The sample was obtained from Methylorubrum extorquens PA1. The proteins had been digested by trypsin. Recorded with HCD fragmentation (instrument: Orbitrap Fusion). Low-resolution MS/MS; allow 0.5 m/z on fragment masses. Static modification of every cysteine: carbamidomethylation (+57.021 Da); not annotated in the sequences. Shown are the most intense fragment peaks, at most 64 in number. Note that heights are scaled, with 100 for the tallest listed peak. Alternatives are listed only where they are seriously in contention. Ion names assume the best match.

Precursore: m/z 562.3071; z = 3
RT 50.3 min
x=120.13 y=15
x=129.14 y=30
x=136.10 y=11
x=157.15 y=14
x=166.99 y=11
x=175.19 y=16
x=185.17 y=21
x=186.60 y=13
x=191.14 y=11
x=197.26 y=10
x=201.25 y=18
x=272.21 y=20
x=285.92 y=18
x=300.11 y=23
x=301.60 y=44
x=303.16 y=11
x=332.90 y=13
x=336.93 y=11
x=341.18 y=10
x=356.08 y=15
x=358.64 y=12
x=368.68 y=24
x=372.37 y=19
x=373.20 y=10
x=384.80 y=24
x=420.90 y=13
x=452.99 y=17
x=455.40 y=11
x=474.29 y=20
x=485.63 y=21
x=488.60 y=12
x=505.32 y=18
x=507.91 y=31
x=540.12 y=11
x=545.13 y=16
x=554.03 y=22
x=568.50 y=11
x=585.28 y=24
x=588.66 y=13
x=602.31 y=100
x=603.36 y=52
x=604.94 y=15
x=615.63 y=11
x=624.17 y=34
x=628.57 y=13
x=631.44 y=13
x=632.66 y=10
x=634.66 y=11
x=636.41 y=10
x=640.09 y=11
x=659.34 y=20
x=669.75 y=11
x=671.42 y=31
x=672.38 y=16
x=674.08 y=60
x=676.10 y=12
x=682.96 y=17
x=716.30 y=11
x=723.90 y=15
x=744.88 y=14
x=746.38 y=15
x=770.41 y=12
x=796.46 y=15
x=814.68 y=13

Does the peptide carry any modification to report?
Yes, carbamylation on the N-terminus.

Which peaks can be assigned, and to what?
303.16 = y2 | 505.32 = y4 | 602.31 = y5 | 301.60 = y5(2+) | 507.91 = y9(2+) | 157.15 = b1 | 671.42 = b6 | 634.66 = b12(2+) | 129.14 = a1 or y1-H2O | 384.80 = b7(2+) or y7-H2O(2+) | 603.36 = y5 isotope

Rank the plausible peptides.
[+43.0058]-LKGETVPMAIPSDRK
Estimated confidence: 85%

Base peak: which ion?
You are looking at y5 at m/z 602.31, which corresponds to the last 5 residues (PSDRK), charge 1+.

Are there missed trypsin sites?
missed=2; after K2 and R14.

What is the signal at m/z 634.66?
The ion at m/z 634.66 is b12(2+), corresponding to the first 12 residues (LKGETVPMAIPS), charge 2+.